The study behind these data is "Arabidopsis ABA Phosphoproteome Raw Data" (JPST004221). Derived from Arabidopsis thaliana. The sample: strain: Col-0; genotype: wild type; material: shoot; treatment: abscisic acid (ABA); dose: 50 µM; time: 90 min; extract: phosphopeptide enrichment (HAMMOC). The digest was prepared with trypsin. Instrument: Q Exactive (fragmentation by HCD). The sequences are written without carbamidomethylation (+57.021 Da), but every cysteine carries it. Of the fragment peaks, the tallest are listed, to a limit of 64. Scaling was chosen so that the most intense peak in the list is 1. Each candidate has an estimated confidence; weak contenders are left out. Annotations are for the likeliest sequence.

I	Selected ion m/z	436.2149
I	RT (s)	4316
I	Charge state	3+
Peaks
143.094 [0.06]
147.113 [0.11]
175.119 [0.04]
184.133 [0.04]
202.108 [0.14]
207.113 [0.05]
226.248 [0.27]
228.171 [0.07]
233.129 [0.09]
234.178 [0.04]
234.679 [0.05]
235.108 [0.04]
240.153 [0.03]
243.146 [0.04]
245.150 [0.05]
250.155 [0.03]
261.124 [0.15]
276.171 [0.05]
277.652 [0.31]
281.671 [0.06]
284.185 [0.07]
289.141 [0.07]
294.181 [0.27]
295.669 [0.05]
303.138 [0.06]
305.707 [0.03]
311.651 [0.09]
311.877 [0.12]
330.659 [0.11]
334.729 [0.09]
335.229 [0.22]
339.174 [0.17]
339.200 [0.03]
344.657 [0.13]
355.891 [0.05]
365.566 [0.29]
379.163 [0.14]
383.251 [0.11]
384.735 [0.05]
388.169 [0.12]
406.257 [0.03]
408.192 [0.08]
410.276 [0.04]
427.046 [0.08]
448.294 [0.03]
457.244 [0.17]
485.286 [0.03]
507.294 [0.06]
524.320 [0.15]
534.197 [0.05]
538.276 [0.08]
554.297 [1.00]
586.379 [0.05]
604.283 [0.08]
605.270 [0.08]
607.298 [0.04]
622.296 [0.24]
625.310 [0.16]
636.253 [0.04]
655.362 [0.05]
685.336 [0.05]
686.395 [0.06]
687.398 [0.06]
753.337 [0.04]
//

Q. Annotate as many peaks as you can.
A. 147.113 = y1 +K | 294.181 = y2 +F | 457.244 = y3 +Y | 554.297 = y4 +P | 277.652 = y4²⁺ | 685.336 = y5 +M | 604.283 = y9²⁺ | 228.171 = b2 +VK | 622.296 = b5 +S(ph)IN | 311.651 = b5²⁺ | 753.337 = b6 +M | 276.171 = y2-H2O | 410.276 = b4-H3PO4 | 524.320 = b5-H3PO4 | 605.270 = b5-NH3 | 303.138 = b5-NH3²⁺ | 655.362 = b6-H3PO4 | 233.129 = PY-CO internal | 261.124 = PY internal | 408.192 = PYF internal

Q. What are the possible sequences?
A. VKS(ph)INMPYFK
Confidence: 0.99

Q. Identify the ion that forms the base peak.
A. m/z 554.297 represents y4, namely the last 4 residues (PYFK), charge 1+.